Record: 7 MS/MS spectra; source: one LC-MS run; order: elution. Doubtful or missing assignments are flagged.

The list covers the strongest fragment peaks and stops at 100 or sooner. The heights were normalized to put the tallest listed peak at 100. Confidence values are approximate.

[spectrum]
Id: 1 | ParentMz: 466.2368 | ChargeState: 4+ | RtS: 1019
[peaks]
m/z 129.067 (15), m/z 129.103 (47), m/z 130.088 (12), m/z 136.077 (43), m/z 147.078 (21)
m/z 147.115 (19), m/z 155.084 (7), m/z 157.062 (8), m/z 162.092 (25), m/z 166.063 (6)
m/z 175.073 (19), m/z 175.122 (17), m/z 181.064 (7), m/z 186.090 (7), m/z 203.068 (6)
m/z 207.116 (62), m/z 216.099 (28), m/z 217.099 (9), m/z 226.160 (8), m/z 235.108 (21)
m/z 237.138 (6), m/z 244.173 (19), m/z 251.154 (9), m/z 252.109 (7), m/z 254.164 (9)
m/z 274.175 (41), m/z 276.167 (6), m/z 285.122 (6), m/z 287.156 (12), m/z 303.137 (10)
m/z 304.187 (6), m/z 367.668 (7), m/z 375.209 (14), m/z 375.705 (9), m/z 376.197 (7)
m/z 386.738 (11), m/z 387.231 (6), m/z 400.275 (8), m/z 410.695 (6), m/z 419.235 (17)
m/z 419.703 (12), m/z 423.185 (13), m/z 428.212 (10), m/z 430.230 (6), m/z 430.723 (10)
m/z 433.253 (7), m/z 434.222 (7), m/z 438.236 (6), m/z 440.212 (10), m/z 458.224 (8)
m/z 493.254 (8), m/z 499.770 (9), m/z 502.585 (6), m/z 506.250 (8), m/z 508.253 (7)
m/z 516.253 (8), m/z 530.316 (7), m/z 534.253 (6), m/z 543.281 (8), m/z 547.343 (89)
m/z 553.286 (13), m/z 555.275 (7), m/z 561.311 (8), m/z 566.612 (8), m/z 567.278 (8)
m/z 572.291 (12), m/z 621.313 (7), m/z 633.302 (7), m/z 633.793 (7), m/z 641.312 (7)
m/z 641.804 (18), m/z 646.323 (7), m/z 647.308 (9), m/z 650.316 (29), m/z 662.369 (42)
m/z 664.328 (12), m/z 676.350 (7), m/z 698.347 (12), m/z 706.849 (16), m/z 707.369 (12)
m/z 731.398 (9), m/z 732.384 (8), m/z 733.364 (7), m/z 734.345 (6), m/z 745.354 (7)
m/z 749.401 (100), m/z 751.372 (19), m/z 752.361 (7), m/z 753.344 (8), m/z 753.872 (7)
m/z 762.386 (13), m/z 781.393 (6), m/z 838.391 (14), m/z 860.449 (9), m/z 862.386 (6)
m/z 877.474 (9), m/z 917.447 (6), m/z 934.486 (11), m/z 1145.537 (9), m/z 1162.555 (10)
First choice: FSSQIHNNGQSDFRPK, probability 99%
Intensity explained: 60%; Protein: Lysyl oxidase homolog 2 (LOXL2, Q9Y4K0)
Peak identities: y1 (147.115); y2 (244.173); y3 (400.275); y4 (547.343); y4^2+ (274.175); y5 (662.369); y6 (749.401); y6^2+ (375.209); y7 (877.474); y8 (934.486); y10 (1162.555); y11^2+ (650.316); y12^2+ (706.849); y14^3+ (543.281); y15^3+ (572.291); b2 (235.108); y1-H2O (129.103); y1-NH3 (130.088); y4-NH3 (530.316); y6-H2O (731.398); y6-NH3 (732.384); y7-NH3 (860.449); y7-H2O^2+ (430.230); y7-NH3^2+ (430.723); y8-NH3 (917.447); y9-NH3^2+ (516.253); y10-NH3 (1145.537); y11-H2O^2+ (641.312); y11-NH3^2+ (641.804); y12-NH3^2+ (698.347); y13-NH3^2+ (762.386); b2-H2O (217.099); a2 (207.116); p^3+ (621.313); int SS-CO (147.078); int SS-H2O (157.062); int SS (175.073); int GQ (186.090); int SD (203.068); int SQ (216.099); int IH (251.154); int RP (254.164); int QIHN (493.254)

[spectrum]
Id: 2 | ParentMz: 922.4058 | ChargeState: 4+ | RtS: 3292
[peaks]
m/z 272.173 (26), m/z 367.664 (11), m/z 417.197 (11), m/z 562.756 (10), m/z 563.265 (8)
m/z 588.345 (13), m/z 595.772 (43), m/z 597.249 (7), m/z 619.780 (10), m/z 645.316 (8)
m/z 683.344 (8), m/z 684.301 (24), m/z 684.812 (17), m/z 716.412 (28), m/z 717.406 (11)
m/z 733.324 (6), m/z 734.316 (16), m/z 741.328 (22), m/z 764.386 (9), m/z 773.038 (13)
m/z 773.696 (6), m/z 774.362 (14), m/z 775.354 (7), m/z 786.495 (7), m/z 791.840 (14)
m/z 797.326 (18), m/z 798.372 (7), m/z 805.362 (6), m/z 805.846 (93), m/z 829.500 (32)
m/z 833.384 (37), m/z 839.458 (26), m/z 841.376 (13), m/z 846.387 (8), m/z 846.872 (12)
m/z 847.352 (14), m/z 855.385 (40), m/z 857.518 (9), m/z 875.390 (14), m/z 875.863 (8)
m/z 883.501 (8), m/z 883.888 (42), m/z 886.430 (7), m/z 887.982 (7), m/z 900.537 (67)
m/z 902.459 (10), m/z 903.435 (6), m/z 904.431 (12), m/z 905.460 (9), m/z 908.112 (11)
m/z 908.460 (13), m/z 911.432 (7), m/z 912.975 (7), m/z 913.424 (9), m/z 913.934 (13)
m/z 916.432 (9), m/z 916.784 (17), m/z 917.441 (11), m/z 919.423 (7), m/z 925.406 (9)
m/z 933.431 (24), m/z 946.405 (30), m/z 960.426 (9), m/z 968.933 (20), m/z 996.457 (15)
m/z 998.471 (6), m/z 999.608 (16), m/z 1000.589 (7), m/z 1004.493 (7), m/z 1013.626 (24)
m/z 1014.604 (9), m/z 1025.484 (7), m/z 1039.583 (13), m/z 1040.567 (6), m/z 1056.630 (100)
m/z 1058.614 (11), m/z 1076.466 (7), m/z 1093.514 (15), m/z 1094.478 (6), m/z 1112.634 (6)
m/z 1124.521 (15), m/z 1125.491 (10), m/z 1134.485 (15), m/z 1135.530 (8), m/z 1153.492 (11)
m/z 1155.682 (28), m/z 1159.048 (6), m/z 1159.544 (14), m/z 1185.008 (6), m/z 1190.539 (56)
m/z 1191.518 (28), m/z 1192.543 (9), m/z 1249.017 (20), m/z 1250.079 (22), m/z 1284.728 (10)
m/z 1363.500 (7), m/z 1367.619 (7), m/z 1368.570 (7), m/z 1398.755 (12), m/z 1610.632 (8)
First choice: MVTALGTHWHPEHFC(cam)C(cam)VSC(cam)GEPFGDEGFHER, probability 60%
Peak identities: y5 (645.316); y6 (774.362); y8 (946.405); y10 (1190.539); y10^2+ (595.772); b21^2+ (1249.017); y9-NH3 (1076.466)

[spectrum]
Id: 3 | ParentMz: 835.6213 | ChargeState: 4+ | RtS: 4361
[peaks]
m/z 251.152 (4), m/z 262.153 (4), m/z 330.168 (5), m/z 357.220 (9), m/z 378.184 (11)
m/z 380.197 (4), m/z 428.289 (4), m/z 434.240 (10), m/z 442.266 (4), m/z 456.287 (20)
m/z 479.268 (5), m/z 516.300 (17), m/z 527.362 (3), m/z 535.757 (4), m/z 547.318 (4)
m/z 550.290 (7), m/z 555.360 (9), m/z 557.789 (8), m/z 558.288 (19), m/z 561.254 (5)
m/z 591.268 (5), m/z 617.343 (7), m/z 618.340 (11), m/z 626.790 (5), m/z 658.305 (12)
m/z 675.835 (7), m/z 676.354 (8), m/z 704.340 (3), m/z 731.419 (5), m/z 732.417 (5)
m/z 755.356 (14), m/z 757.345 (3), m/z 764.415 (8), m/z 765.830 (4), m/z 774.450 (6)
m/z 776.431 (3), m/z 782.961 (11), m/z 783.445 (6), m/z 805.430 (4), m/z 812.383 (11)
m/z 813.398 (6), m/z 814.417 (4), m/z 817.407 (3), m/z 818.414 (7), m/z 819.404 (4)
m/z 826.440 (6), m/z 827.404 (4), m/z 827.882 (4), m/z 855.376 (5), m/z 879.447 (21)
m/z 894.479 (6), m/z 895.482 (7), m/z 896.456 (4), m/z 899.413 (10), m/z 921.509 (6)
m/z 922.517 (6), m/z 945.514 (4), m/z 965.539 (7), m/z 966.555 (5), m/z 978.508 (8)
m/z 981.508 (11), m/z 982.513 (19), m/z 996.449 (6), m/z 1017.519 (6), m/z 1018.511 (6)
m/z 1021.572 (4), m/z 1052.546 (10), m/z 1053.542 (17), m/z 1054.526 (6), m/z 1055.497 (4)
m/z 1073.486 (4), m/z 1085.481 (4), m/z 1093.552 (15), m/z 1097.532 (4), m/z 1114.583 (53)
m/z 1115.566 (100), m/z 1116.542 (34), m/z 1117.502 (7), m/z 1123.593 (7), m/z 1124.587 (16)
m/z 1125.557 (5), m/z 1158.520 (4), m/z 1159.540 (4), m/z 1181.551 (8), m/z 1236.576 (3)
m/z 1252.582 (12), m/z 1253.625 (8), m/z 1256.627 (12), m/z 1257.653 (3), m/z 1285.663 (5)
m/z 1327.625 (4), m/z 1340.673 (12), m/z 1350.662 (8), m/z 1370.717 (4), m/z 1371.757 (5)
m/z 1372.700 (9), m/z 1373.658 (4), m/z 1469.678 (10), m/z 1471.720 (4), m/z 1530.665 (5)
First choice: GFTMIGEHSIYC(cam)TVNNDEGEWSGPPPEC(cam)R, probability 90%
Intensity explained: 9%; Protein: Complement decay-accelerating factor (CD55, P08174)
Peak identities: y4 (561.254); y5 (658.305); y6 (755.356); y6^2+ (378.184); y7 (812.383); y8 (899.413); y9 (1085.481); b11 (1236.576); b8-H2O (855.376); b10-H2O (1055.497)

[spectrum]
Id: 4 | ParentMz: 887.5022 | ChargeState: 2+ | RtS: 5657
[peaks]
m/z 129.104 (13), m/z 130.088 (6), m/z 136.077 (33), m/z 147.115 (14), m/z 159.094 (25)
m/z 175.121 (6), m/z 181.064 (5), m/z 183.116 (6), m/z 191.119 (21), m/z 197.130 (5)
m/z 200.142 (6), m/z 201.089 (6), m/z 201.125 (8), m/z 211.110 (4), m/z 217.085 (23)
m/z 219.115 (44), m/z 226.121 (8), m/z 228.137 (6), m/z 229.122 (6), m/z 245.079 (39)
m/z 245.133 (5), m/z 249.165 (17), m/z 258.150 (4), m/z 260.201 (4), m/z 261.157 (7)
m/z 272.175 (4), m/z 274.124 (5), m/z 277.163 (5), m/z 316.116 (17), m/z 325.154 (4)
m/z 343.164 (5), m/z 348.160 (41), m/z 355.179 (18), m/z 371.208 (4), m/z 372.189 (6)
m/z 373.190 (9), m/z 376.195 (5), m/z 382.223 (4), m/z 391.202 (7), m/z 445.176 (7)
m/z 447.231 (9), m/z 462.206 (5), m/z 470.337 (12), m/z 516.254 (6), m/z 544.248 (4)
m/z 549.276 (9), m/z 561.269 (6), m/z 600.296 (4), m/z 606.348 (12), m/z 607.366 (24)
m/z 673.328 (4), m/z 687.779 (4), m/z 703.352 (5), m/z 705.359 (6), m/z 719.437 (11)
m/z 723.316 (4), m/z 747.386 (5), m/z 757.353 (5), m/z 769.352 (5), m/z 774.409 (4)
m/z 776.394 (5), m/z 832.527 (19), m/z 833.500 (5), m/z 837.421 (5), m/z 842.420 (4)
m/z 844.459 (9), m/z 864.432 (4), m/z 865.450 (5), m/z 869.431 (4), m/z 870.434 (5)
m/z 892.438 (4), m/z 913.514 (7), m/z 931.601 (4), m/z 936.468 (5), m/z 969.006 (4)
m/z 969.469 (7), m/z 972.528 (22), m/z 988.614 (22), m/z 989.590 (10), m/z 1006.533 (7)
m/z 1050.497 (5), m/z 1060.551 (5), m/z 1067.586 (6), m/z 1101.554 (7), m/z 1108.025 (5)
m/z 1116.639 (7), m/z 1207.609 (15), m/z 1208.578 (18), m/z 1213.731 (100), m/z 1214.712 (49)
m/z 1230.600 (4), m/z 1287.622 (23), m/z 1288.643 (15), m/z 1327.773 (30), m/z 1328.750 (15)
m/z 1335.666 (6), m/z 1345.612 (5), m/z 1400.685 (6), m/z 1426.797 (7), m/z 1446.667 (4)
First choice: AFEVNPQGVLLTSSAIK, probability 99%
Intensity explained: 37%; Protein: Protocadherin Fat 1 (FAT1, Q14517)
Peak identities: y1 (147.115); y2 (260.201); y6 (606.348); y7 (719.437); y8 (832.527); y9 (931.601); y10 (988.614); y12 (1213.731); y12^2+ (607.366); y13 (1327.773); b2 (219.115); b3 (348.160); b4 (447.231); b5 (561.269); y1-H2O (129.104); y1-NH3 (130.088); b5-NH3 (544.248); b7-NH3 (769.352); a2 (191.119); int EVN-H2O (325.154); int EVN (343.164)

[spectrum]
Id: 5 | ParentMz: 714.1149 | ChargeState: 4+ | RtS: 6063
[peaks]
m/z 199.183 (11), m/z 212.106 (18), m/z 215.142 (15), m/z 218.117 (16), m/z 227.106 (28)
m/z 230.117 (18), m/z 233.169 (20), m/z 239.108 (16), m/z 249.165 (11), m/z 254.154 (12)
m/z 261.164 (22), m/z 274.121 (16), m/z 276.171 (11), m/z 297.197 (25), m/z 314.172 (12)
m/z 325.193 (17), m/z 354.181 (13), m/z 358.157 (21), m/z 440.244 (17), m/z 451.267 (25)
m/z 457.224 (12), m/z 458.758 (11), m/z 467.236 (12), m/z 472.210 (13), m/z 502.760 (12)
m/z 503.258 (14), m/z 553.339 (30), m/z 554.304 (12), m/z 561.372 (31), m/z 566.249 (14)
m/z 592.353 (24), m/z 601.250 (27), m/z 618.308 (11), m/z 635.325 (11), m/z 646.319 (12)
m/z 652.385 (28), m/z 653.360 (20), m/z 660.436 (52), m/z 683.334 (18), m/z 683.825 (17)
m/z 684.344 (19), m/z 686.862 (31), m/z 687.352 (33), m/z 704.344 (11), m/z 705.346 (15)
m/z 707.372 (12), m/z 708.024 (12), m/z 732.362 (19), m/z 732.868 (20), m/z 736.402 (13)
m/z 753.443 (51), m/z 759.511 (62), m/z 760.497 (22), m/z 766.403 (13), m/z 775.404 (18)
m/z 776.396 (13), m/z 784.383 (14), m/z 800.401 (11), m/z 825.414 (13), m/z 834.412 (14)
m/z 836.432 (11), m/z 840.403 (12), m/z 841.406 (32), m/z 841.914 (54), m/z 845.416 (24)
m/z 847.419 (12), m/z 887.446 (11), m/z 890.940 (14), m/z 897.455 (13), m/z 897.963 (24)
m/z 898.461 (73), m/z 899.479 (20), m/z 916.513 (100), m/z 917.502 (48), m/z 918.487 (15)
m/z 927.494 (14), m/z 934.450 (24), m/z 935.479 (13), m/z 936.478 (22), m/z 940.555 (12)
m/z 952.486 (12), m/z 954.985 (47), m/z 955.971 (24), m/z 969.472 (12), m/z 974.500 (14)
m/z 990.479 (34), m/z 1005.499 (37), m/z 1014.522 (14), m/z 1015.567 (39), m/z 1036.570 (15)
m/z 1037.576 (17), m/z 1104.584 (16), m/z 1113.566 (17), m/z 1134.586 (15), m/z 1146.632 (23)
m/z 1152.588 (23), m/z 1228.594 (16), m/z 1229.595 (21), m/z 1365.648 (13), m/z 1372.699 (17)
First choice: QGWTVLHEAVSTGDPEMVYTVLQHR, probability 90%
Intensity explained: 27%; Protein: Ankyrin repeat domain-containing protein 13A (ANKRD13A, Q8IZ07)
Peak identities: y3 (440.244); y5 (652.385); y6 (753.443); y7 (916.513); y7^2+ (458.758); y8 (1015.567); y9 (1146.632); y11 (1372.699); y11^2+ (686.862); b18^2+ (969.472); y3-NH3^2+ (212.106); y6-NH3 (736.402); y7-NH3 (899.479); b8-NH3 (934.450); b8-H2O^2+ (467.236); b9-NH3 (1005.499); b9-H2O^2+ (502.760); b9-NH3^2+ (503.258); b12-H2O^2+ (646.319); b14-H2O^2+ (732.362); b16-H2O^2+ (845.416); int TVLH (451.267); b14-H2O^2+ isotope (732.868)

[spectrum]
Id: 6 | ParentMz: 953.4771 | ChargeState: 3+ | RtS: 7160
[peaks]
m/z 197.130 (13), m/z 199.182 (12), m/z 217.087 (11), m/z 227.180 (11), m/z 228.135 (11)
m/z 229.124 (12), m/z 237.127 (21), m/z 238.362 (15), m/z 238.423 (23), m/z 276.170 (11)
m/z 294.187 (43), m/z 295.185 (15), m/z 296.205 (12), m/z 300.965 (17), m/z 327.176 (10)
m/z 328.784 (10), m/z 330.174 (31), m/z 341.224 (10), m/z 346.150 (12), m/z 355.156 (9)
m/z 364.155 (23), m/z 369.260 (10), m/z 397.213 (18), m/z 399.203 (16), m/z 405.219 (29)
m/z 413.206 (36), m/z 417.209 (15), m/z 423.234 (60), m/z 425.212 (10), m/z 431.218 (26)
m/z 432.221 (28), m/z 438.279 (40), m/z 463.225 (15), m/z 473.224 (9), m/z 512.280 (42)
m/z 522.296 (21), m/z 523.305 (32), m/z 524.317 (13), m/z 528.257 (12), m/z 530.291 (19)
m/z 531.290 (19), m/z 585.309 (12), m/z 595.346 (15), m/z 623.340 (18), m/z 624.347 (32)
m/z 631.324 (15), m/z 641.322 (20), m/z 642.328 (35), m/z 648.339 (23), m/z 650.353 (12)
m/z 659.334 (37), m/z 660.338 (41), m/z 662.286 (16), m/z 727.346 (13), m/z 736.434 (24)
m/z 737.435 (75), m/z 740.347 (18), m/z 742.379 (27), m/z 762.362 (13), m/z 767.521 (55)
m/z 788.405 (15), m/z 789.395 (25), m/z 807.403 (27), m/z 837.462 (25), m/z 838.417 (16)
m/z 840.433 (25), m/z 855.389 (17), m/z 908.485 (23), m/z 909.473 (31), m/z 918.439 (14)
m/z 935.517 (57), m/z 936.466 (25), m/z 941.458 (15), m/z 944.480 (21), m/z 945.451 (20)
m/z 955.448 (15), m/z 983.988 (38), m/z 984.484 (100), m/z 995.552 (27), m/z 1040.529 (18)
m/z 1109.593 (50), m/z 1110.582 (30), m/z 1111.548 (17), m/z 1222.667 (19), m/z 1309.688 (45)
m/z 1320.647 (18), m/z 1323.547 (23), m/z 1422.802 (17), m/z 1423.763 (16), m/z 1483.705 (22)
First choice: EAYVSC(cam)QNQGADLLSINSAAELTYLK, probability 90%
Intensity explained: 10%; Protein: Lymphocyte antigen 75 (LY75, O60449)
Peak identities: y4 (524.317); y9 (995.552); y10 (1109.593); y11 (1222.667); y13 (1422.802); b3 (364.155); b4 (463.225); b12 (1323.547); y24-H2O^2+ (1320.647); b3-H2O (346.150)

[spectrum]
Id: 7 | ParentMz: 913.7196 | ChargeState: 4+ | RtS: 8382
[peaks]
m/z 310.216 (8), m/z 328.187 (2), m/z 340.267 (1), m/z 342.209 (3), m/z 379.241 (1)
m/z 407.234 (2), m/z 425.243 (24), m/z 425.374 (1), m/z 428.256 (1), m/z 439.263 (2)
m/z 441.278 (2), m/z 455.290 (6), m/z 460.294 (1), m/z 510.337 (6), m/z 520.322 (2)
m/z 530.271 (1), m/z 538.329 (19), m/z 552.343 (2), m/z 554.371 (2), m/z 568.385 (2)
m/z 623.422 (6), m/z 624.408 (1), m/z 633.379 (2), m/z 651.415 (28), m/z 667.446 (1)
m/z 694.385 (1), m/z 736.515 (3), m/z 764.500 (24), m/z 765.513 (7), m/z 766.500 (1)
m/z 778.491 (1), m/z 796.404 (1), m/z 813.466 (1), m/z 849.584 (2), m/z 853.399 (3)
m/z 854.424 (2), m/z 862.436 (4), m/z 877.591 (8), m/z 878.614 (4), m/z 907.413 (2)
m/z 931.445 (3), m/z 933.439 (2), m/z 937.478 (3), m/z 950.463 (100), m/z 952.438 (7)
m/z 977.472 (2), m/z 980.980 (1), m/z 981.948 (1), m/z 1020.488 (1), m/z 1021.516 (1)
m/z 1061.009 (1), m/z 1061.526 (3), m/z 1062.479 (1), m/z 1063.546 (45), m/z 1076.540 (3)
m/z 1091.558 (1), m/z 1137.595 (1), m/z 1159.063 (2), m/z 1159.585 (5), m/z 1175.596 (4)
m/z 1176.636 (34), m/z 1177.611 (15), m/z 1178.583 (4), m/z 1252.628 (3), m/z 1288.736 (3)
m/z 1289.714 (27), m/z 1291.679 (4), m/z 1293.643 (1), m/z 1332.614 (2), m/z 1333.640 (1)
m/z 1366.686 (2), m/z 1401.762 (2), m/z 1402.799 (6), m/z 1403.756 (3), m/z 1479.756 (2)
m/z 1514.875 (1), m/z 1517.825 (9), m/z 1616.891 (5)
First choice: LAAAQADMESSKEPGLFDVVIINDSLDQAYAELK, probability 60%
Peak identities: y6 (694.385); y8 (937.478); y10 (1137.595); y11 (1252.628); y12 (1366.686); y13 (1479.756); b13 (1332.614); b18^2+ (931.445); b19^2+ (980.980); b20-H2O^2+ (1021.516)

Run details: Source organism: Homo sapiens. Experimental condition: strain: HK-2; material: cells. The protein sample was treated with trypsin for digestion. Acquisition details: instrument Q Exactive, fragmentation HCD.